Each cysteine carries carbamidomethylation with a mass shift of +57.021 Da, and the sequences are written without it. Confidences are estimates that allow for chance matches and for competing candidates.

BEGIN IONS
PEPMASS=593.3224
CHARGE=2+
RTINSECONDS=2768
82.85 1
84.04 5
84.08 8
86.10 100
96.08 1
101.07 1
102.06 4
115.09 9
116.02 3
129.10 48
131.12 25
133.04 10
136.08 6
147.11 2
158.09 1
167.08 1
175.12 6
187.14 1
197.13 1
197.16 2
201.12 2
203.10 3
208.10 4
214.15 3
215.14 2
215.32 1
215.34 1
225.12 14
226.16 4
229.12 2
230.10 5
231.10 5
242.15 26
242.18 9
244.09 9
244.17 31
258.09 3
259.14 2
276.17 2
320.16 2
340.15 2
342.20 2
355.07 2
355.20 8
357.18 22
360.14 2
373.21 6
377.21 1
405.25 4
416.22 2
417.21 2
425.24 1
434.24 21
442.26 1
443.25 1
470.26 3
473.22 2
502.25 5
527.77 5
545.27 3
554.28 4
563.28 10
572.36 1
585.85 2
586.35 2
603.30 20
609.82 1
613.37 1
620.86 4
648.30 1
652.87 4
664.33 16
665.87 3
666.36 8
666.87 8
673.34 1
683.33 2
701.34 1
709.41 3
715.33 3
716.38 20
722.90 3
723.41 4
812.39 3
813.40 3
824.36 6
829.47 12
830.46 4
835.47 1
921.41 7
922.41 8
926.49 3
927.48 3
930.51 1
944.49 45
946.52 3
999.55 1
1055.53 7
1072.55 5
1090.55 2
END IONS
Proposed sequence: IQN(deam)ILTEEPK
Match probability: 0.99
Chemical formula: C52H88N12O19
Theoretical neutral mass: 1184.6289 Da
Mass error: +1.2 ppm
Intensity explained: 64%
Bonds covered: 9 of 9
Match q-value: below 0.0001
Protein: Serum paraoxonase/arylesterase 1 (PON1, P27169)
Species: Homo sapiens
Peak assignments: {"84.04": "E-18 immonium", "84.08": "K-17 immonium", "86.10": "L/I immonium", "101.07": "Q immonium", "102.06": "E immonium", "129.10": "y(1)-18", "147.11": "y(1)", "187.14": "int(LT-28)", "197.13": "int(LT-18)", "201.12": "int(N(deam)I-28)", "203.10": "int(TE-28)", "214.15": "a(2)", "215.14": "int(LT)", "225.12": "b(2)-17", "226.16": "y(2)-18", "229.12": "int(N(deam)I)", "231.10": "int(TE)", "242.15": "b(2)", "244.09": "int(QN(deam))", "244.17": "y(2)", "340.15": "b(3)-17", "342.20": "int(N(deam)IL)", "355.20": "y(3)-18", "357.18": "b(3)", "360.14": "int(TEE)", "373.21": "y(3)", "442.26": "a(4)", "470.26": "b(4)", "473.22": "int(LTEE)", "502.25": "y(4)", "527.77": "y(9)-18^2+", "603.30": "y(5)", "716.38": "y(6)", "829.47": "y(7)", "926.49": "y(8)-18", "927.48": "y(8)-18 isotope", "944.49": "y(8)", "1055.53": "y(9)-17", "1072.55": "y(9)"}

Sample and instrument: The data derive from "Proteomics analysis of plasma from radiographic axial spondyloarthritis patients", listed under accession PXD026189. The sample under study is from Homo sapiens. Protease for the digest: trypsin. The mass spectrometer used for acquisition was Q Exactive HF.